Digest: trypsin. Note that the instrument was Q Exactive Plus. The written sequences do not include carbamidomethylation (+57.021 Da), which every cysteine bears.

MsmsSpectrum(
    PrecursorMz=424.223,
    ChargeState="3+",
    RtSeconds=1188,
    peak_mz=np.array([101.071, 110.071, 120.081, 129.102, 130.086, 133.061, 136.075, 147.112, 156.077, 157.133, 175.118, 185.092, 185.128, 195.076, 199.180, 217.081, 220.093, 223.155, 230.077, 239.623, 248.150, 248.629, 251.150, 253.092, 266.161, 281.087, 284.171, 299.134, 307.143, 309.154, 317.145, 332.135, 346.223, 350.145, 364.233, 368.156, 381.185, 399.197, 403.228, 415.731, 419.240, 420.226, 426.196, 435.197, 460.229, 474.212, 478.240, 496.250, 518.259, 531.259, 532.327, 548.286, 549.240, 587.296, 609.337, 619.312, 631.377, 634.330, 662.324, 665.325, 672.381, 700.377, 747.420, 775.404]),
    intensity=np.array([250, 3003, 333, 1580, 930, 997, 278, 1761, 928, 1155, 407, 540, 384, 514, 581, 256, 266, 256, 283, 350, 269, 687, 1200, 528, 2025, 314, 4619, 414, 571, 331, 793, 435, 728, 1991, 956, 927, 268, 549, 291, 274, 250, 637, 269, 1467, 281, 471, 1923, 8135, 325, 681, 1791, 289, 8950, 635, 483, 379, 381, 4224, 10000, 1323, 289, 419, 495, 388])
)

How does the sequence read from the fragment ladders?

With m/z 424.223 and charge 3+, the precursor has a neutral mass of 1269.647 Da.

y ladder as read from the C-terminus, with water plus a proton (19.018) as the base:
y1 147.112: +128.094 = K
y2 284.171: +137.059 = H
y3 399.197: +115.026 = D
y4 496.250: +97.053 = P
y5 609.337: +113.087 = L/I
From the last y ion to the intact peptide (MH+): 661.32 = a gap that this step does not resolve

We read the b series from the N-terminus, starting from a proton (1.007):
b? 435.197: +434.190 = a gap that this step does not resolve
b? 549.240: +114.043 = N
b? 662.324: +113.084 = L/I
b? 775.404: +113.080 = L/I

What the steps support is <gap 434.190>NLLPDHK; they leave the rest open. I and L are not distinguished.

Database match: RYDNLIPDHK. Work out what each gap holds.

- RYD: calculated 434.191, observed 434.190
Its calculated mass is 1269.647 Da, and the precursor gives 1269.647.

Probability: 0.99
Peak assignments: 147.112 y1 +K, 284.171 y2 +H, 399.197 y3 +D, 496.250 y4 +P, 248.629 y4 2+, 609.337 y5 +I, 435.197 b3 +RYD, 549.240 b4 +N, 662.324 b5 +L, 775.404 b6 +I, 129.102 y1-H2O, 130.086 y1-NH3, 266.161 y2-H2O, 381.185 y3-H2O, 478.240 y4-H2O, 239.623 y4-H2O 2+, 634.330 a5, 230.077 internal-DN, 253.092 internal-DH, 350.145 internal-PDH, 110.071 immonium H, 136.075 immonium Y